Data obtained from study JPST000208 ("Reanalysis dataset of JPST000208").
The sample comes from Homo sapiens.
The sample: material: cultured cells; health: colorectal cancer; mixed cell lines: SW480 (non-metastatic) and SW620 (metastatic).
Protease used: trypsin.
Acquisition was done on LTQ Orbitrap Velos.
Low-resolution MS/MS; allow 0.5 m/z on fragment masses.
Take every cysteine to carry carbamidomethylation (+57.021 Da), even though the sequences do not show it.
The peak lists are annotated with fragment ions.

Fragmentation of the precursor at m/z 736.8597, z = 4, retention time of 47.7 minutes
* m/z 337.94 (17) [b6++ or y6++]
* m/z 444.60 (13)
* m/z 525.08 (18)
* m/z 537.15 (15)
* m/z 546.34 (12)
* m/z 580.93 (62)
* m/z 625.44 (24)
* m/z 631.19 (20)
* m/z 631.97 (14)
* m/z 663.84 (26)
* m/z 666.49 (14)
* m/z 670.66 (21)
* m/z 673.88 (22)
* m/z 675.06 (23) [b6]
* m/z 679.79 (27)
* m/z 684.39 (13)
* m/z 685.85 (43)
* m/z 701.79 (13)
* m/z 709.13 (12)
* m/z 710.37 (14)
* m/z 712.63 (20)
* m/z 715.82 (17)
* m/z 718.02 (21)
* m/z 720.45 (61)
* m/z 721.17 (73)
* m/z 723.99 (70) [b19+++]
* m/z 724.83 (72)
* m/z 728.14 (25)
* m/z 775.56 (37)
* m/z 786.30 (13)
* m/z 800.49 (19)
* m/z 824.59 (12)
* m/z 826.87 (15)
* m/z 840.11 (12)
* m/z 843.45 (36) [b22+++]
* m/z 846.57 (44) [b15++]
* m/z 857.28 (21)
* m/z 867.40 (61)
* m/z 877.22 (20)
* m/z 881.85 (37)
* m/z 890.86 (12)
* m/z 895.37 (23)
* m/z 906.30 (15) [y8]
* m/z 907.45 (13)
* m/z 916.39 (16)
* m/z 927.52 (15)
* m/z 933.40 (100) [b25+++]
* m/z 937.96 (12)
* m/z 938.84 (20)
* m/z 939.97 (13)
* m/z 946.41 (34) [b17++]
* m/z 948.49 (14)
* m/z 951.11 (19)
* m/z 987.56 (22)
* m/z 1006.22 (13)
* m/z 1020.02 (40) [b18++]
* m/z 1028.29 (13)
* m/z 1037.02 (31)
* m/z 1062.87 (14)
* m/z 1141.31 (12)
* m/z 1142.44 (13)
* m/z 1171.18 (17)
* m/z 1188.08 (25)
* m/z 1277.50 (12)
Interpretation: IVLHPDTEHSKGCAFAQFMTQEAAQK
Reliability: 90%
Elemental formula: C128H198N36O40S2
Monoisotopic mass: 2943.4007 Da
Backbone bonds with an ion: 7 of 25
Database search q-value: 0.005
Organism: Homo sapiens